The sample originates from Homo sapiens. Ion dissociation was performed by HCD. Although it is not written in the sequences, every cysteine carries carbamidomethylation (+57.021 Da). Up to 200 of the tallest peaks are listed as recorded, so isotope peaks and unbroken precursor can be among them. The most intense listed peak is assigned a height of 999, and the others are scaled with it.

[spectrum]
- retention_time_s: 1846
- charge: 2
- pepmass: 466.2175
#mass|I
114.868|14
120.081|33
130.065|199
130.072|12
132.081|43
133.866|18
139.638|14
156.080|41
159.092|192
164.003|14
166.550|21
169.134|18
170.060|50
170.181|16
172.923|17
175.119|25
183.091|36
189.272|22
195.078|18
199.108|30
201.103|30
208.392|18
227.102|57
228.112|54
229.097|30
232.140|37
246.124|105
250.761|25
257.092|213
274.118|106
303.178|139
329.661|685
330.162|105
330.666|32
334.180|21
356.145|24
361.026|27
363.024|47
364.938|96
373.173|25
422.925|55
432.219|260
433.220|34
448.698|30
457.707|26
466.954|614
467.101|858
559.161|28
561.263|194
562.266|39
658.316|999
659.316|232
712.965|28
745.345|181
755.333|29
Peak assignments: 175.119 (y1 +R) | 232.140 (y2 +G) | 303.178 (y3 +A) | 432.219 (y4 +E) | 561.263 (y5 +E) | 658.316 (y6 +P) | 329.661 (y6++) | 745.345 (y7 +S) | 373.173 (y7++) | 274.118 (b2 +WS) | 246.124 (a2) | 457.707 (p-NH3++) | 199.108 (internal-PE-CO) | 227.102 (internal-PE) | 356.145 (internal-PEE) | 159.092 (immonium W) | 330.162 (y6++ M+1) | 330.666 (y6++ M+2) | 433.220 (y4 M+1) | 562.266 (y5 M+1) | 659.316 (y6 M+1)
Call: WSPEEAGR
ID confidence: very high
Close rivals: -
Modifications: none
Elemental formula: C40H58N12O14
Precursor mass error: +1.0 ppm
Matched intensity: 56%
Bonds covered: 7 of 7
Protein: DNA excision repair protein ERCC-1 (ERCC1, P07992)
Position in protein: 200-207
Protein's organism: Homo sapiens
Residues the ladder does not order: none